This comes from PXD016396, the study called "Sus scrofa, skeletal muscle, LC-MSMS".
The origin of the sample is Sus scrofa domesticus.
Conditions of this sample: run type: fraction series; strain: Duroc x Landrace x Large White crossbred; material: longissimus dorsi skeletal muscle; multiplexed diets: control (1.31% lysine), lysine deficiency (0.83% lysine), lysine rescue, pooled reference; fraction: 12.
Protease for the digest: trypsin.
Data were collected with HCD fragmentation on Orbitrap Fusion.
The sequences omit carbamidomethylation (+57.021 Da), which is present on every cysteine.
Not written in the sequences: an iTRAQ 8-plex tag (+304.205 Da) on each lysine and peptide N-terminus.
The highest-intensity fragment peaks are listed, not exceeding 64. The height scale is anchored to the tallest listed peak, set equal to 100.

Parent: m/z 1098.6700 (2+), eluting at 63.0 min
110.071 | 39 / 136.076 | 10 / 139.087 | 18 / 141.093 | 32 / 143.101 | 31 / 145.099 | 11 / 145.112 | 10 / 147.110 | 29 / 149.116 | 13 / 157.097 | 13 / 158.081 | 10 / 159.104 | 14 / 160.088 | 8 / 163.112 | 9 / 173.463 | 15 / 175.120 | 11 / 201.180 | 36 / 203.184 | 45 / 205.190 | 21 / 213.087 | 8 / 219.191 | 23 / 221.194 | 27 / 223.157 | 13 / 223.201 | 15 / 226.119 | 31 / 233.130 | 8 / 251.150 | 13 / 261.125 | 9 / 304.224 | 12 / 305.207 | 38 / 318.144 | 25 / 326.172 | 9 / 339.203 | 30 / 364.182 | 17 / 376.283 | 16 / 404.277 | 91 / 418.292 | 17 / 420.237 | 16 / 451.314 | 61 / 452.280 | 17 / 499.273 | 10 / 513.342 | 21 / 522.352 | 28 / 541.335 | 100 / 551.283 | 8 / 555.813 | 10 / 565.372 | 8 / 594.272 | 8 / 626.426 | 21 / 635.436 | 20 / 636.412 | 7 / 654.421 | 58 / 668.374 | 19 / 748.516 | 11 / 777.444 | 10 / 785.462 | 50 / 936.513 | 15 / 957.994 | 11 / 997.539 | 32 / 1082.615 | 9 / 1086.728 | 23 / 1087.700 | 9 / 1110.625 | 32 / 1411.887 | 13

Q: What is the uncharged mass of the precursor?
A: Result 2195.325 Da; calc: (m/z − 1.00728) × 2.

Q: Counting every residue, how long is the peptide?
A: Peptide length = 14 residues.

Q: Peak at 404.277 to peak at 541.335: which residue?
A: Gap 137.058: histidine (H), residue mass 137.059.

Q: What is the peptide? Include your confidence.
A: VHIMPDIPQIILAK - very high, 99%

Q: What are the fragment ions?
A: 110.071 imm H, 213.087 internal PD, 226.119 internal PQ, 251.150 internal HI, 326.172 internal PDI, 339.203 internal IPQ, 376.283 a1, 404.277 b1, 451.314 y1, 513.342 a2, 522.352 y2, 541.335 b2, 551.283 internal PDIPQ, 555.813 b7++, 565.372 internal PQIIL, 626.426 a3, 635.436 y3, 636.412 b3-H2O, 654.421 b3, 668.374 b9++, 748.516 y4, 785.462 b4, 997.539 b6, 1086.728 y7, 1110.625 b7, 1411.887 y10